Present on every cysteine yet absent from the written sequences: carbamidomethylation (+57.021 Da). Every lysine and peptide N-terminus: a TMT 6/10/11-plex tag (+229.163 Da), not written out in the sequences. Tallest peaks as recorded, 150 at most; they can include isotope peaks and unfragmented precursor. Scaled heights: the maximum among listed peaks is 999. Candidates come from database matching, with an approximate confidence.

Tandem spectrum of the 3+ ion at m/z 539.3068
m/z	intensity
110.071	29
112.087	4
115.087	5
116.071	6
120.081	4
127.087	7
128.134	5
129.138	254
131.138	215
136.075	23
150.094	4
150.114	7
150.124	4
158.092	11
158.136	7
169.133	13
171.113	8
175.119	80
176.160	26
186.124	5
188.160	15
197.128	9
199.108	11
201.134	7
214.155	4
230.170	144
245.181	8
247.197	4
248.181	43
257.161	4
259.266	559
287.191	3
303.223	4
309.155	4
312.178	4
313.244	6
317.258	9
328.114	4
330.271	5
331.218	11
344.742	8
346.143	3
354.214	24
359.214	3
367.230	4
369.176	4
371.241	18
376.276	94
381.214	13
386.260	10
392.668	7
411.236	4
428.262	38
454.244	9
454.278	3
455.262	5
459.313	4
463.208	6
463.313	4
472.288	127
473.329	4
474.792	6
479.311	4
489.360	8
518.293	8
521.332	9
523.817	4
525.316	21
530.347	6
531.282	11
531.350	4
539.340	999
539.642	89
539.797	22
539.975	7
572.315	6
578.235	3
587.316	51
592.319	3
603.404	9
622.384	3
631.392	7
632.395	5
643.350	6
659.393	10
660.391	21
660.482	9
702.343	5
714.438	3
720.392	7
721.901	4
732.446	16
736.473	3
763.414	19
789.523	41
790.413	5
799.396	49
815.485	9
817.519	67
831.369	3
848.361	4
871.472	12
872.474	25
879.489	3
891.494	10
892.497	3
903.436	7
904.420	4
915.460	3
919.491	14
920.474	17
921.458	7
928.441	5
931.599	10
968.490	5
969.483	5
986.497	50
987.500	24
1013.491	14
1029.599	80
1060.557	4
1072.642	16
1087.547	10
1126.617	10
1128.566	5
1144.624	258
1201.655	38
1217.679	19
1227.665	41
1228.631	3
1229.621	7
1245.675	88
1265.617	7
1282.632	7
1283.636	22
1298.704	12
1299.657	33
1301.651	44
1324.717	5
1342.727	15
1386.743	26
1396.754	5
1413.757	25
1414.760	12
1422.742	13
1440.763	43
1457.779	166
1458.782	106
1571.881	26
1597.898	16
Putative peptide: TKEPDDTPVR
Confidence: almost certain
Molecular formula: C64[13C]8H120N16[15N]2O23
Calculated monoisotopic mass: 1614.8983 Da
Mass error: +0.2 ppm
Intensity explained: 34%
Cleavages seen: 9 of 9
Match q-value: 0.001
Protein's organism: Bacillus subtilis
Specificity: one end was not made by the enzyme
Annotation: 112.087 [immonium R-NH3]; 128.134 [reporter ion]; 129.138 [reporter ion]; 131.138 [reporter ion]; 158.092 [y1-NH3]; 175.119 [y1]; 186.124 [y3^2]; 230.170 [whole tag]; 257.161 [y2-NH3]; 303.223 [a1]; 328.114 [int PDD]; 331.218 [b1]; 344.742 [b2^2]; 354.214 [y3-NH3]; 371.241 [y3]; 454.278 [y4-H2O]; 455.262 [y4-NH3]; 472.288 [y4]; 587.316 [y5]; 643.350 [y9^2]; 660.482 [a2]; 702.343 [y6]; 789.523 [a3]; 799.396 [y7]; 817.519 [b3]; 928.441 [y8]; 1029.599 [b5]; 1126.617 [b6-H2O]; 1144.624 [b6]; 1217.679 [a7]; 1227.665 [b7-H2O]; 1245.675 [b7]; 1324.717 [b8-H2O]; 1342.727 [b8]

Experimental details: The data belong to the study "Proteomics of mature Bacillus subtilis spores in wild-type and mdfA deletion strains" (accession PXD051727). Source organism: Bacillus subtilis PY79. Conditions of this sample: strain: PY79; material: mature spores; extract: high pH reversed-phase peptide fraction; fraction: 2. enzyme=trypsin. The mass spectrometer was Orbitrap Fusion.